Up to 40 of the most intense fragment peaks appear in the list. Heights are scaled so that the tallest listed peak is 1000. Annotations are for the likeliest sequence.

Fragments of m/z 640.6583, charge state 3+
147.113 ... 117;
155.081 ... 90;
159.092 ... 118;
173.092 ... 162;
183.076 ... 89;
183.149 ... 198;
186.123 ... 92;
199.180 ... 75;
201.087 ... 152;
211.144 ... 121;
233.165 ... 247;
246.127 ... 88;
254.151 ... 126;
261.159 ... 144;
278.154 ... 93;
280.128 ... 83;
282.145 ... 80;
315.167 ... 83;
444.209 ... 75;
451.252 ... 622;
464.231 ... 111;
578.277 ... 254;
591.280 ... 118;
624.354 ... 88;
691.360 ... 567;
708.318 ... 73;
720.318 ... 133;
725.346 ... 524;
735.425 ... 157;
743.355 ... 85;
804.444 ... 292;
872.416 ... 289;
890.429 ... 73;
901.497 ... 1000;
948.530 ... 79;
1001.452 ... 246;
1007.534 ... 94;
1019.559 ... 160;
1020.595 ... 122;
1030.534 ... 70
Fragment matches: 147.11 [y1] | 278.15 [y2] | 464.23 [y3] | 578.28 [y4] | 691.36 [y5] | 804.44 [y6] | 901.50 [y7] | 451.25 [y7++] | 1030.53 [y8] | 201.09 [b2] | 743.36 [b6] | 890.43 [b7] | 183.08 [b2-H2O] | 282.15 [b3-H2O] | 725.35 [b6-H2O] | 872.42 [b7-H2O] | 1001.45 [b8-H2O] | 173.09 [a2] | 183.15 [internal PL-CO] | 211.14 [internal PL] | 315.17 [internal EK(cam)] | 444.21 [internal EK(cam)E] | 591.28 [internal EK(cam)EF] | 624.35 [internal PLLNW] | 159.09 [immonium W]
Assignment: EAVEK(cam)EFEPLLNWMK (0.70)
Neutral mass: 1918.953 Da

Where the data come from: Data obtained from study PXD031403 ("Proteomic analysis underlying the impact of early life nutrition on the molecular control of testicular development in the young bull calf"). This sample is of Bos taurus origin. Sample conditions: material: testes parenchyma. Protease used: trypsin. MS2 spectra: HCD, acquired on Q Exactive.